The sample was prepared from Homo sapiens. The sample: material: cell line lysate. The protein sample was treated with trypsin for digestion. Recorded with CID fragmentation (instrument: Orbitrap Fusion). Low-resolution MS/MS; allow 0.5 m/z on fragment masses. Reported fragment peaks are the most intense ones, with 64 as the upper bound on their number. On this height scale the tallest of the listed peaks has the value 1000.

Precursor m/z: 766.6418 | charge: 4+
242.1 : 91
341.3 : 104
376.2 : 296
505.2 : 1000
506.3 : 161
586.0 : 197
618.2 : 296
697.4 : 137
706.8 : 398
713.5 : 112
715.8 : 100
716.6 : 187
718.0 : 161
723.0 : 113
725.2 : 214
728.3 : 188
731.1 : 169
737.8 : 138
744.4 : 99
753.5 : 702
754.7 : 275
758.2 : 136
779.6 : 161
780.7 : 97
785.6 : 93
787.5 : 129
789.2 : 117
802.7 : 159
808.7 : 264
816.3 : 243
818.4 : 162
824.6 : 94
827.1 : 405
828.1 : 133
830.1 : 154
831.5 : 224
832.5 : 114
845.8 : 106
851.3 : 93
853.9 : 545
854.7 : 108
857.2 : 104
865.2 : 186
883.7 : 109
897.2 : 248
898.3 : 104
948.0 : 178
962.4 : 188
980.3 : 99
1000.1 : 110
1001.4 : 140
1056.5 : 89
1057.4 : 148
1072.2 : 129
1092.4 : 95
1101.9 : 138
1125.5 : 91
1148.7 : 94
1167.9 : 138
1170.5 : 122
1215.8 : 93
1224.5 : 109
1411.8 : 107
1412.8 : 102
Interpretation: [Acetyl]-SASAQQLAEELQIFGLDC[Carbamidomethyl]EEALIEK[TMT6plex] (confidence 99%)
Calculated mass: 3062.5321 Da
Precursor error: +2.0 ppm
Bonds covered: 12 of 24
Source protein: DNA polymerase alpha subunit B (POLA2, Q14181)
Residues: 2-26
Matched peaks: y1 (376.2), y2 (505.2), y2 13C (506.3), y3 (618.2), b13-H2O++ (697.4), b13++ (706.8), y4-H2O (713.5), b7 (728.3), y11++ (753.5), y5 (802.7), b15++ (808.7), y12++ (827.1), b16++ (865.2), y13++ (883.7), b10 (1057.4), b11 (1170.5), b13 (1411.8), b13 13C (1412.8)